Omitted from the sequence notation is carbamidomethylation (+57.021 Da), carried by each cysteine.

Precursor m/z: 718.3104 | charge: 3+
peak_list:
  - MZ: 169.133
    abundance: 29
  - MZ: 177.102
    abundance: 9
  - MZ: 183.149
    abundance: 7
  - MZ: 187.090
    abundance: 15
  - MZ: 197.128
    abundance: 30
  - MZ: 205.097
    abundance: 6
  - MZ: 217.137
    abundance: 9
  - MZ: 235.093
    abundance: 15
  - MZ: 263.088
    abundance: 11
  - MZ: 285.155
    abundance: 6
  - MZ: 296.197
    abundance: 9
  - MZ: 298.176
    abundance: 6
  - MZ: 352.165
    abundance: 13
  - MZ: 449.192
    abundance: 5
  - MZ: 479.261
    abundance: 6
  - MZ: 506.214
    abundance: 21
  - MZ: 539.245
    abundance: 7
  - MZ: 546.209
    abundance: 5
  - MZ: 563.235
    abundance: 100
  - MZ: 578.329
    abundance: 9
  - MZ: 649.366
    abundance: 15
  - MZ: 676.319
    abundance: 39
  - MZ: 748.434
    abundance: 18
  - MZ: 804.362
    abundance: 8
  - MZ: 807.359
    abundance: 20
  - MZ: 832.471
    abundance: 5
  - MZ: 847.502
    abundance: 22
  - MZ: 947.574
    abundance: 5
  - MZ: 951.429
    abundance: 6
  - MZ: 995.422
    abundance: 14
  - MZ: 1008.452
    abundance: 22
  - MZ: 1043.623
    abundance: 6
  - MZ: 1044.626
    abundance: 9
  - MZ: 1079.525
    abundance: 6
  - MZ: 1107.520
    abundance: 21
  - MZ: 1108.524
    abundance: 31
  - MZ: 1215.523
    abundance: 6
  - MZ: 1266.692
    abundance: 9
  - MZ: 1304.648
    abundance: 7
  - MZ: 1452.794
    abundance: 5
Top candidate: GFFLGCGFNSAGMMLGGGCGR
Confidence in the match: 90%
Modified residues: only the fixed ones
Calculated monoisotopic mass: 2151.9111 Da
Intensity explained: 45%
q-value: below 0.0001
Protein: Sarcosine dehydrogenase, mitochondrial (sardh, A0A8C4NZ72)
Organism: Dicentrarchus labrax
Precursor neutral mass: 2151.909 Da
Residues the ladder does not order: G1-F2, L4-A11, G18-R21
Explained peaks: 177.102 is a2 | 205.097 is b2 | 235.093 is MM-CO internal | 263.088 is MM internal | 285.155 is LGGG internal | 352.165 is b3 | 449.192 is y4 | 506.214 is y5 | 546.209 is y6-NH3 | 563.235 is y6 | 676.319 is y7 | 807.359 is y8 | 995.422 is y10 | 1215.523 is b12

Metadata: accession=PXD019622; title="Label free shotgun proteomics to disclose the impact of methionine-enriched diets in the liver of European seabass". Derived from Dicentrarchus labrax. The peptides come from proteins digested with trypsin. The mass spectrometer used for acquisition was Q Exactive.